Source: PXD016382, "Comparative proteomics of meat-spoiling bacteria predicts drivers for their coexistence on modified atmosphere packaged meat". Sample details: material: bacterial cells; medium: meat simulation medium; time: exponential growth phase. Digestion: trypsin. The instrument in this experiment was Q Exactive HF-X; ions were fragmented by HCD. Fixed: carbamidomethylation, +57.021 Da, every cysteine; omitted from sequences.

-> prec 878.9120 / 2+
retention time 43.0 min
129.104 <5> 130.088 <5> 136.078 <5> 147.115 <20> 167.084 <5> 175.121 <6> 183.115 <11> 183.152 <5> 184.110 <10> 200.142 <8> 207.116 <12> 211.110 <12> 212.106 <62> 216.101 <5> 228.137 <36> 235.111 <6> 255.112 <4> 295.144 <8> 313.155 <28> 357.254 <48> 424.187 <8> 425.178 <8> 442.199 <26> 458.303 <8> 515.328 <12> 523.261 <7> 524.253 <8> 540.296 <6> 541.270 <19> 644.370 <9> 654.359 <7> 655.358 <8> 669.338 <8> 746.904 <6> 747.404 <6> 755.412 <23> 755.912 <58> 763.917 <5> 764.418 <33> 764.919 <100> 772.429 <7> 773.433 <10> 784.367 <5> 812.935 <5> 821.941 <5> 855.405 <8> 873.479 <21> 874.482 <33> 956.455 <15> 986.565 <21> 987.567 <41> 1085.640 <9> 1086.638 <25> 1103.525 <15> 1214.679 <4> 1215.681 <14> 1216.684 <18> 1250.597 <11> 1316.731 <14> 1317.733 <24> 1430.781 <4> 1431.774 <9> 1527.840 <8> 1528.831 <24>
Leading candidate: AYNGTFFTADEHIDR (0.90)
Formula: C78H109N21O26
Error: +13.8 ppm
Cleavages seen: 9 of 14
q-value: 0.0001
Species: Carnobacterium divergens
Order taken from the database: A1-Y2, N3-T5, H12-D14
Marked peaks:
129.104 <5> [?] 130.088 <5> [?] 136.078 <5> [immonium Y] 147.115 <20> [?] 167.084 <5> [?] 175.121 <6> [y1] 183.115 <11> [?] 183.152 <5> [?] 184.110 <10> [?] 200.142 <8> [?] 207.116 <12> [a2] 211.110 <12> [?] 212.106 <62> [?] 216.101 <5> [?] 228.137 <36> [?] 235.111 <6> [b2] 255.112 <4> [?] 295.144 <8> [?] 313.155 <28> [?] 357.254 <48> [?] 424.187 <8> [?] 425.178 <8> [?] 442.199 <26> [?] 458.303 <8> [?] 515.328 <12> [?] 523.261 <7> [?] 524.253 <8> [?] 540.296 <6> [y4] 541.270 <19> [?] 644.370 <9> [?] 654.359 <7> [?] 655.358 <8> [?] 669.338 <8> [y5] 746.904 <6> [?] 747.404 <6> [?] 755.412 <23> [?] 755.912 <58> [?] 763.917 <5> [?] 764.418 <33> [?] 764.919 <100> [?] 772.429 <7> [?] 773.433 <10> [?] 784.367 <5> [y6] 812.935 <5> [?] 821.941 <5> [?] 855.405 <8> [y7] 873.479 <21> [?] 874.482 <33> [?] 956.455 <15> [y8] 986.565 <21> [?] 987.567 <41> [?] 1085.640 <9> [?] 1086.638 <25> [?] 1103.525 <15> [y9] 1214.679 <4> [?] 1215.681 <14> [?] 1216.684 <18> [?] 1250.597 <11> [y10] 1316.731 <14> [?] 1317.733 <24> [?] 1430.781 <4> [?] 1431.774 <9> [?] 1527.840 <8> [?] 1528.831 <24> [?]
Looks chimeric with: INPNTEVLTQEGTPIK (2+, m/z 877.48): 147.115 [y1], 228.137 [b2], 357.254 [y3], 458.303 [y4], 515.328 [y5], 644.370 [y6], 772.429 [y7], 873.479 [y8], 986.565 [y9], 1085.640 [y10], 1214.679 [y11]